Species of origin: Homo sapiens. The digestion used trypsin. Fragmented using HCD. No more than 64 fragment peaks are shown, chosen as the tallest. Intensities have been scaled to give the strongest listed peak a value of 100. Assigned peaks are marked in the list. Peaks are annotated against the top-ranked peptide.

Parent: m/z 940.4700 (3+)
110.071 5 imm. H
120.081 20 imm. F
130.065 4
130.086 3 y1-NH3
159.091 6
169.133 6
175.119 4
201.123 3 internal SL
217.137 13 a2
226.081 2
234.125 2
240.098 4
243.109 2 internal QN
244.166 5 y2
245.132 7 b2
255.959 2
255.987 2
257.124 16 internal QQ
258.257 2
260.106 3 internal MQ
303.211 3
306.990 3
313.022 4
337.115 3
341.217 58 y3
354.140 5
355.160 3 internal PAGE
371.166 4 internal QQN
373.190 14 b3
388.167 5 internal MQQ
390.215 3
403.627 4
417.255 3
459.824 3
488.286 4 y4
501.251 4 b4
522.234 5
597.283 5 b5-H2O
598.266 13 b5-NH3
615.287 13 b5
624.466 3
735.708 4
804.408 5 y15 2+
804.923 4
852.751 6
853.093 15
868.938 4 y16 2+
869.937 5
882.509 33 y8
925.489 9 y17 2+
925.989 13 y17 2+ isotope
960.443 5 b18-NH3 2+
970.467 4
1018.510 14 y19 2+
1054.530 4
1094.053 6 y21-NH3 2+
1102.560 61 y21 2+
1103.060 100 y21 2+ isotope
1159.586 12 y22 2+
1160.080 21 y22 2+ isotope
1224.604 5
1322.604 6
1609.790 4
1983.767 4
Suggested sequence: LMQQNPAGELEGFQAQGHPPSLFPPK with an M+1 precursor (90%)
PTMs: none | Theoretical neutral mass: 2817.3908 Da | Bond coverage: 12 of 25 | Protein: Arginyl-tRNA--protein transferase 1 (ATE1, O95260) | Protein positions: 220-245 | Organism: Homo sapiens | Residues the ladder does not order: L1-M2, P6-A7, G8-E9, G12-H18, P19-L22, P25-K26